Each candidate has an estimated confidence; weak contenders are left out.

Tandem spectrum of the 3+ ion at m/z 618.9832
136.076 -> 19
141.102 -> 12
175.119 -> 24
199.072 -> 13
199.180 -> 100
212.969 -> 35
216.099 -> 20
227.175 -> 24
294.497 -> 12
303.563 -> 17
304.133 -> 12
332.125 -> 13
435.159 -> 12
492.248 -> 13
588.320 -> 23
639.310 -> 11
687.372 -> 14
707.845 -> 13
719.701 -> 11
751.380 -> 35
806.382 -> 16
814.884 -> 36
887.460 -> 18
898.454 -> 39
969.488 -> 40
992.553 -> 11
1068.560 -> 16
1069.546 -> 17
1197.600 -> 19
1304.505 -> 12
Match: LITNSEEVAFYNGNKR
Certainty: confident
Precursor error: +0.3 ppm; Share of listed intensity explained: 60%; Backbone bonds with an ion: 8 of 15; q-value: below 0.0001; Protein match: ATP binding cassette subfamily D member 3 (ABCD3, A0A3Q1LG95); Position in protein: 272-287; Organism: Bos taurus; Measured neutral mass: 1853.928 Da
Annotated peaks: 136.076 imm Y; 175.119 y1; 199.180 a2; 216.099 internal-TN; 227.175 b2; 588.320 y5; 751.380 y6; 814.884 y14 2+; 898.454 y7; 969.488 y8; 1068.560 y9; 1197.600 y10

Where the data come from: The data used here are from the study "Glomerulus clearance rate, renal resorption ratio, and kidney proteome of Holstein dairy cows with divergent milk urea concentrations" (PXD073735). The sample is from Bos taurus. Sample details: strain: German Holstein; material: kidney cortex and medulla; medium: total mixed ration, 15% crude protein. Proteins were cut into peptides with trypsin. These spectra were measured on Q Exactive HF.